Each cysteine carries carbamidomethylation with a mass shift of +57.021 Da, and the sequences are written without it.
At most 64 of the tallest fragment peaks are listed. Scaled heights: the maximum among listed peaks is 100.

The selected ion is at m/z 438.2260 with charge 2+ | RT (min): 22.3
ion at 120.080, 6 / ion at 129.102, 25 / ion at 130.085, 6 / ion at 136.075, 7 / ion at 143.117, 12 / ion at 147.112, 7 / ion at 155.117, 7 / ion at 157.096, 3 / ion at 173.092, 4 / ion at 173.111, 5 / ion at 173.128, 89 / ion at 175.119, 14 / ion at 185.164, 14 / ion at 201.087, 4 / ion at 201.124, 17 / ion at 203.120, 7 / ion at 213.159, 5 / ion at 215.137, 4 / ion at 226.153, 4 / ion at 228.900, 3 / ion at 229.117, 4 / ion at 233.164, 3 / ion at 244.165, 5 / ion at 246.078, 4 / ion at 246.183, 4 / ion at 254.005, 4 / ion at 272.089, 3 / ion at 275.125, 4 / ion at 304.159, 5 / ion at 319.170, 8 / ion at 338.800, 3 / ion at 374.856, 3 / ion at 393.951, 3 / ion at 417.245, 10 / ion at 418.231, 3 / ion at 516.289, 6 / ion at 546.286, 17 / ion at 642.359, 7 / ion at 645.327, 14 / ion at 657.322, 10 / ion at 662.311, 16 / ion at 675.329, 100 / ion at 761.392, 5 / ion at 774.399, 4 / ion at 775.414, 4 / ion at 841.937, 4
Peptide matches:
1) TVEELER, secure
PTMs: none; Calculated monoisotopic mass: 874.4396 Da; Bonds covered: 6 of 6; Precursor neutral mass: 874.437 Da; Order not fixed by the main ion series: none
Peak assignments:
173.13: a(2)
175.12: y(1)
201.12: b(2)
229.12: VE internal
304.16: y(2)
417.25: y(3)
546.29: y(4)
657.32: y(5)-H2O
675.33: y(5)
774.40: y(6)

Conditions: Digestion: trypsin. Fragmentation: HCD; instrument: LTQ Orbitrap Elite.